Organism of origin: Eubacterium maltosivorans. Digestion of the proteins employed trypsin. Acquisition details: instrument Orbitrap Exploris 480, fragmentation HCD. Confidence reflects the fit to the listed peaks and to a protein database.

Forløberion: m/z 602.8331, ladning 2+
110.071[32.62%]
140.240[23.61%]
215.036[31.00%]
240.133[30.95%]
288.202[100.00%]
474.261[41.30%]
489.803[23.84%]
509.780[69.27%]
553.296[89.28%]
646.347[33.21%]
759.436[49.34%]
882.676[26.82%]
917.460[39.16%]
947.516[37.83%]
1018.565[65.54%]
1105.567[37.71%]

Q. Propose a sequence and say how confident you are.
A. VSASTLDKDLR
Conf.: fairly confident, 90%
Also possible: nothing close

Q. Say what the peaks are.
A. 240.133 = b3-H2O, 288.202 = y2, 474.261 = y8 2+, 509.780 = y9 2+, 553.296 = y10 2+, 646.347 = y5, 759.436 = y6, 917.460 = b9, 947.516 = y8

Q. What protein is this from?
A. Large ribosomal subunit protein uL18 (rplR, A0A4P9C8C1), residues 54 to 64.

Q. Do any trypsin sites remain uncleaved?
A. Count: 1. Location: after K8.